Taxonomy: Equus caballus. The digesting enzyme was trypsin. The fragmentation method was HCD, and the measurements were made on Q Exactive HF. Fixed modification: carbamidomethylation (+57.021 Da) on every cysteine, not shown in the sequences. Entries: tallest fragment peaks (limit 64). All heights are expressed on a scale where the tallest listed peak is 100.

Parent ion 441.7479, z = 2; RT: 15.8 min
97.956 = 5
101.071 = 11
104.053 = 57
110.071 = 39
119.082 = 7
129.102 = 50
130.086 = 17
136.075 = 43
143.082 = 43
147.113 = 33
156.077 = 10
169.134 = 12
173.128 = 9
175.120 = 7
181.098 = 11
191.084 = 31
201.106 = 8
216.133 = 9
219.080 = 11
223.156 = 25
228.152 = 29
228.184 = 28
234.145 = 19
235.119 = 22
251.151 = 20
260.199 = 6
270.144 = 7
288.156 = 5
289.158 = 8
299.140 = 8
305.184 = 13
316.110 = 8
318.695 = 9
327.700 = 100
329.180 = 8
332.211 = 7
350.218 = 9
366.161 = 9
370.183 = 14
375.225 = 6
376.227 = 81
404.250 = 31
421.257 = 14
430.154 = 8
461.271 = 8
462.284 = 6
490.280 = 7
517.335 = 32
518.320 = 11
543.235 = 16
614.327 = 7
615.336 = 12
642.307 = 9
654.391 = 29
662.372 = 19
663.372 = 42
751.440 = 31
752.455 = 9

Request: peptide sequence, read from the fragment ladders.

The precursor sits at m/z 441.7479 with charge 2+, so the neutral mass is 881.481 Da.

y series, read from the C-terminus, starting from water plus a proton (19.018):
y1 147.113: +128.095 = K
y2 234.145: +87.032 = S
y3 305.184: +71.039 = A
y4 404.250: +99.066 = V
y5 517.335: +113.085 = L/I
y6 654.391: +137.056 = H
y7 751.440: +97.049 = P
From the last y ion up to MH+: 131.05 = M

The spectrum is assigned to MPHIVASK, calculated mass 881.479 Da. The steps do not tell L from I, so the letters chosen there are not shown by the ladders.

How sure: confident
Marked peaks:
mz,ion
327.700,y(6)^2
376.227,y(7)^2
104.053,imm. M
129.102,y(1)-18
110.071,imm. H
147.113,y(1)
517.335,y(5)
404.250,y(4)
751.440,y(7)
654.391,y(6)
223.156,internal-HI-28
235.119,internal-PH
251.151,internal-HI
234.145,y(2)
130.086,y(1)-17
421.257,internal-HIVA
305.184,y(3)
366.161,b(3)
318.695,y(6)-18^2
350.218,internal-HIV
216.133,y(2)-18
201.106,a(2)
288.156,y(3)-17